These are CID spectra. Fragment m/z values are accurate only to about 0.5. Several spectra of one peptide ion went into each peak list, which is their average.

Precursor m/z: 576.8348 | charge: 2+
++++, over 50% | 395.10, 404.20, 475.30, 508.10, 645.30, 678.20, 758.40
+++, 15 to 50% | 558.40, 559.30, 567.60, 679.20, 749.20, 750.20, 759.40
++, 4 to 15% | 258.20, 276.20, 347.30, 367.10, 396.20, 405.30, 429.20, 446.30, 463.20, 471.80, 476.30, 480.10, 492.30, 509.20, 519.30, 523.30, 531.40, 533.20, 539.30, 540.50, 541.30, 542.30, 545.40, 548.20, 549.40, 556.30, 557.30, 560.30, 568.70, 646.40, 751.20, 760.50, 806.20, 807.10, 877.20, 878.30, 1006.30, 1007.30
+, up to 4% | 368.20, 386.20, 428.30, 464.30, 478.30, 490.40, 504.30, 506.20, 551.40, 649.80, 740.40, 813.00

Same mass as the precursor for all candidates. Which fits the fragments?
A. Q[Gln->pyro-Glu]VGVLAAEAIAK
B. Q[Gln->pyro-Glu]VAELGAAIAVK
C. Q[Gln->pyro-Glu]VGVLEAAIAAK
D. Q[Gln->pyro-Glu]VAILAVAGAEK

Candidate D, Q[Gln->pyro-Glu]VAILAVAGAEK.

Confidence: almost certain
Interpreted peaks:
| m/z | ion |
|---|---|
| 276.20 | y2 |
| 367.10 | a4 |
| 395.10 | b4 |
| 396.20 | b4 13C |
| 404.20 | y4 |
| 405.30 | y4 13C |
| 475.30 | y5 |
| 476.30 | y5 13C |
| 508.10 | b5 |
| 509.20 | b5 13C |
| 556.30 | y6-H2O |
| 557.30 | y6-NH3 |
| 567.60 | parent-H2O²⁺ |
| 645.30 | y7 |
| 646.40 | y7 13C |
| 678.20 | b7 |
| 679.20 | b7 13C |
| 740.40 | y8-H2O |
| 749.20 | b8 |
| 750.20 | b8 13C |
| 758.40 | y8 |
| 759.40 | y8 13C |
| 1006.30 | b11 |
| 1007.30 | b11 13C |